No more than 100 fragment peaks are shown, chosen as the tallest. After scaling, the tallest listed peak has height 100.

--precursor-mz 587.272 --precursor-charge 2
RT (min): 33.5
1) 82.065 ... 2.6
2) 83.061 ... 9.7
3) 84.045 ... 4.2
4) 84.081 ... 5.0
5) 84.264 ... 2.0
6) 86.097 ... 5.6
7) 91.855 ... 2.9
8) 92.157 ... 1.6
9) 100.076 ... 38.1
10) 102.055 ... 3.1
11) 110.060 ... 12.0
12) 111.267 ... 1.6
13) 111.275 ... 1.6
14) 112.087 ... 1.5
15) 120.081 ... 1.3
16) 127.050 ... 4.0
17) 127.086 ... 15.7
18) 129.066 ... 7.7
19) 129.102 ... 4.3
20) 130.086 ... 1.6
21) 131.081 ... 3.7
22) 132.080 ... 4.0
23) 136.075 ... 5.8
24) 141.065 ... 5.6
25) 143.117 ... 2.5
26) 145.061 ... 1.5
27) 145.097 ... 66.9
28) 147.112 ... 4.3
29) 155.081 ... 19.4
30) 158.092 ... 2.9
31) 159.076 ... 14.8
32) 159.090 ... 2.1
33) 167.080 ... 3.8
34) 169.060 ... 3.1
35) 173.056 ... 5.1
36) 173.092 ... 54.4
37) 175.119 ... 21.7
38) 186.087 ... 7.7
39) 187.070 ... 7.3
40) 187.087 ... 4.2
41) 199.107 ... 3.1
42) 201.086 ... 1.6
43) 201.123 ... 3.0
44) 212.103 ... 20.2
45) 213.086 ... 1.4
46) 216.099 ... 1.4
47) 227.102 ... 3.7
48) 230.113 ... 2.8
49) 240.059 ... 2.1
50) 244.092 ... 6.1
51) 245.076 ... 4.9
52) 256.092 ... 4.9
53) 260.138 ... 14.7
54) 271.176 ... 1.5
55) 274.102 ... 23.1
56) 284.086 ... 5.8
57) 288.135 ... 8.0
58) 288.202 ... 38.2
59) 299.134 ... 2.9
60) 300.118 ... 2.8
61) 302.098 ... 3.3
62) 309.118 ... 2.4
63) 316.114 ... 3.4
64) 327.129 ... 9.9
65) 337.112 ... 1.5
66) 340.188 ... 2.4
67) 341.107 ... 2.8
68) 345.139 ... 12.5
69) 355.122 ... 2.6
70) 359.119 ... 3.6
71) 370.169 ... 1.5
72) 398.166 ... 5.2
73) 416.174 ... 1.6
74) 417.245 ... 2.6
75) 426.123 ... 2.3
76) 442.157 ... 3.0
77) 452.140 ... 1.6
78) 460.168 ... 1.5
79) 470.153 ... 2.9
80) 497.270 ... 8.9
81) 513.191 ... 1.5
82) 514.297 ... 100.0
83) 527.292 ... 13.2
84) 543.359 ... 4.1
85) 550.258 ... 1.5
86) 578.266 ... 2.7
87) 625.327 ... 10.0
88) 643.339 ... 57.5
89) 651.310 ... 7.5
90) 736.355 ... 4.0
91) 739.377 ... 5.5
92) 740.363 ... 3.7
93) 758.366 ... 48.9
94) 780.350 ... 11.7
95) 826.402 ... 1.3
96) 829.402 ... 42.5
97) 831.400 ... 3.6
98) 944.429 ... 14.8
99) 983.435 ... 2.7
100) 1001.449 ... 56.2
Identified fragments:
| m/z | ion |
|---|---|
| 175.119 | y1 +R |
| 288.202 | y2 +L |
| 417.245 | y3 +E |
| 514.297 | y4 +P |
| 643.339 | y5 +E |
| 758.366 | y6 +D |
| 829.402 | y7 +A |
| 944.429 | y8 +D |
| 1001.449 | y9 +G |
| 173.092 | b2 +AT |
| 230.113 | b3 +G |
| 345.139 | b4 +D |
| 416.174 | b5 +A |
| 158.092 | y1-17 |
| 271.176 | y2-17 |
| 497.270 | y4-17 |
| 625.327 | y5-18 |
| 740.363 | y6-18 |
| 983.435 | y9-18 |
| 155.081 | b2-18 |
| 212.103 | b3-18 |
| 327.129 | b4-18 |
| 398.166 | b5-18 |
| 513.191 | b6-18 |
| 145.097 | a2 |
| 578.266 | p-18(2+) |
| 131.081 | int(TG-28) |
| 141.065 | int(TG-18) |
| 145.061 | int(GD-28) |
| 159.076 | int(TG) |
| 173.056 | int(GD) |
| 187.070 | int(DA) |
| 199.107 | int(EP-28) |
| 227.102 | int(EP) |
| 244.092 | int(GDA) |
| 245.076 | int(DE) |
| 256.092 | int(TGD-18) |
| 274.102 | int(TGD) |
| 302.098 | int(DAD) |
| 316.114 | int(ADE) |
| 340.188 | int(PEL) |
| 359.119 | int(GDAD) |
| 84.045 | imm E-18 |
| 86.097 | imm L/I |
| 102.055 | imm E |
| 112.087 | imm R-17 |
Best match: ATGDADEPELR - high, 99%
Mods: none | Chemical formula: C47H76N14O21 | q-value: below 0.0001 | Source protein: DNA-directed RNA polymerase II subunit RPB1 (RPO21, P04050)

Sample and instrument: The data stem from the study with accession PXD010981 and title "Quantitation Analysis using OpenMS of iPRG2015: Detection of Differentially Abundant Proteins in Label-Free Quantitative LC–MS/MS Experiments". Organism(s): Saccharomyces cerevisiae. Enzyme: trypsin. The spectra come from Q Exactive, and fragmentation was by HCD.